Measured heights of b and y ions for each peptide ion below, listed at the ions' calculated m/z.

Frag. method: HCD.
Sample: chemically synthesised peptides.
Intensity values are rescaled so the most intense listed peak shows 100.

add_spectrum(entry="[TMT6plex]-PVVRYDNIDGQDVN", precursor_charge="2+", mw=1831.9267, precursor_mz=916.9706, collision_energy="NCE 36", peak_list=[(133.061, 9, "y1"), (232.129, 3, "y2"), (426.291, 7, "b2"), (525.360, 8, "b3"), (537.301, 10, "b7(2+)"), (593.843, 5, "b8(2+)"), (651.356, 77, "b9(2+)"), (679.867, 6, "b10(2+)"), (681.461, 2, "b4"), (743.896, 11, "b11(2+)"), (801.410, 100, "b12(2+)"), (850.944, 6, "b13(2+)"), (959.551, 9, "b6"), (1073.594, 4, "b7"), (1186.678, 2, "b8"), (1301.705, 5, "b9"), (1358.727, 1, "b10"), (1601.812, 2, "b12")])

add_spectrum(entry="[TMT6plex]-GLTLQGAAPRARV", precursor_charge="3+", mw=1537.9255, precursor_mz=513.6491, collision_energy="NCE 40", peak_list=[(118.086, 1, "y1"), (274.187, 2, "y2"), (287.192, 11, "b1"), (299.693, 6, "y5(2+)"), (335.211, 2, "y6(2+)"), (345.224, 5, "y3"), (370.730, 2, "y7(2+)"), (399.241, 3, "y8(2+)"), (400.276, 23, "b2"), (463.270, 4, "y9(2+)"), (501.326, 100, "y4"), (519.811, 5, "y10(2+)"), (570.336, 8, "y11(2+)"), (597.861, 3, "b10(2+)"), (598.378, 6, "y5"), (614.407, 40, "b4"), (626.878, 3, "y12(2+)"), (633.380, 5, "b11(2+)"), (669.415, 3, "y6"), (740.453, 2, "y7"), (742.466, 5, "b5"), (797.474, 6, "y8"), (799.488, 11, "b6"), (870.525, 4, "b7"), (925.533, 3, "y9"), (941.562, 1, "b8"), (1038.617, 2, "y10")])

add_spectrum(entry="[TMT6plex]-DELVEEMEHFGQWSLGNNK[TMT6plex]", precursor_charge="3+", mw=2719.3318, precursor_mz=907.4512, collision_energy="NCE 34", peak_list=[(345.197, 22, "b1"), (376.276, 42, "y1"), (474.240, 26, "b2"), (490.319, 22, "y2"), (587.324, 35, "b3"), (604.362, 22, "y3"), (661.383, 68, "y4"), (671.313, 92, "b9(2+)"), (686.392, 40, "b4"), (744.848, 25, "b10(2+)"), (758.897, 20, "y11(2+)"), (773.358, 31, "b11(2+)"), (774.467, 39, "y5"), (815.435, 45, "b5"), (837.388, 47, "b12(2+)"), (861.499, 76, "y6"), (944.477, 70, "b6"), (1047.578, 34, "y7"), (1075.518, 36, "b7"), (1204.561, 100, "b8"), (1232.658, 43, "y9"), (1379.727, 24, "y10")])

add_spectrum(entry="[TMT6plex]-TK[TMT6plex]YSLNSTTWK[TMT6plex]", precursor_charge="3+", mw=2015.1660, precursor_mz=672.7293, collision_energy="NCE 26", peak_list=[(344.742, 13, "b2(2+)"), (376.276, 73, "y1"), (426.273, 33, "b3(2+)"), (469.789, 42, "b4(2+)"), (526.331, 93, "b5(2+)"), (562.355, 78, "y2"), (583.353, 79, "b6(2+)"), (626.869, 80, "b7(2+)"), (677.393, 74, "b8(2+)"), (727.916, 100, "b9(2+)"), (764.450, 47, "y4"), (820.956, 17, "b10(2+)"), (851.482, 40, "y5"), (965.525, 42, "y6"), (1078.609, 17, "y7")])

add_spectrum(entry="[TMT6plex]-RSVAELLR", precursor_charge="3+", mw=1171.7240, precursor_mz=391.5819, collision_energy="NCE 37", peak_list=[(175.119, 90, "y1"), (193.639, 22, "b1(2+)"), (237.155, 10, "b2(2+)"), (286.690, 2, "b3(2+)"), (288.203, 26, "y2"), (322.208, 16, "b4(2+)"), (386.729, 100, "b5(2+)"), (401.287, 45, "y3"), (443.271, 24, "b6(2+)"), (499.813, 7, "b7(2+)"), (530.330, 46, "y4"), (572.372, 4, "b3"), (601.367, 61, "y5"), (643.409, 5, "b4"), (700.435, 14, "y6"), (772.451, 42, "b5"), (787.467, 24, "y7"), (885.536, 7, "b6")])